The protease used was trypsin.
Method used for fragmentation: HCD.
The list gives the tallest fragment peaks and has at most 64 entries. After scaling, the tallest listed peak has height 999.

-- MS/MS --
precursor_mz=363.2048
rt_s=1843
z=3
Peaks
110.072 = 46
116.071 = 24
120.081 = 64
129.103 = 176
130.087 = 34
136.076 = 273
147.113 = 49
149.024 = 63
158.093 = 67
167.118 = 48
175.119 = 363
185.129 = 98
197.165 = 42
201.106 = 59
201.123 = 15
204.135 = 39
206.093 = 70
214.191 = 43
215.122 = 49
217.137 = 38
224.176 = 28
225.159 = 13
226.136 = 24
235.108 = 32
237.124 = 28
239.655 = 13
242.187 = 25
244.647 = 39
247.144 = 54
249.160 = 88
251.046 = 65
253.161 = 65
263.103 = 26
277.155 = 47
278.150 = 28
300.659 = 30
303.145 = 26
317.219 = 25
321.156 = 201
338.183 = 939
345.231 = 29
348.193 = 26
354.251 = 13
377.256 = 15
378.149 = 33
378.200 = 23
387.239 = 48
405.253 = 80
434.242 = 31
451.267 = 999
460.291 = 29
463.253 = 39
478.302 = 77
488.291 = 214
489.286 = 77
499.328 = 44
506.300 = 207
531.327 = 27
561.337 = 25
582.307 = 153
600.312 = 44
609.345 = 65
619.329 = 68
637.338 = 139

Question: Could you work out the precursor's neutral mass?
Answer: Multiplying (m/z − 1.00728) by 3 gives a neutral mass of 1086.593 Da.

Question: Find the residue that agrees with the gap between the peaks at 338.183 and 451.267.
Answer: The interval measures 113.084 and matches leucine or isoleucine (L/I), residue mass 113.084.

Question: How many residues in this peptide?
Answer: Residues: 8.

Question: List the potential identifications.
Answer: KIYTMIYR
Confidence in the match: very strong

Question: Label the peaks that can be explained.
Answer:
y1: 175.12
y2: 338.18
y3: 451.27
y3^2: 226.14
y4: 582.31
b2: 242.19
b3: 405.25
b4: 506.30
b5: 637.34
y1-NH3: 158.09
y2-NH3: 321.16
y3-NH3: 434.24
b2-H2O: 224.18
b2-NH3: 225.16
b3-H2O: 387.24
b4-H2O: 488.29
b4-H2O^2: 244.65
b5-H2O: 619.33
a2: 214.19
a3: 377.26
a4: 478.30
a5: 609.35
internal IY-CO: 249.16
internal IY: 277.16
internal IYT: 378.20
Imm-Y: 136.08

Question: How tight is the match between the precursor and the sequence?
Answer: Error in ppm: +2.7 (calculated m/z 363.2038).

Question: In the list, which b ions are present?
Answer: b2, b3, b4 and b5.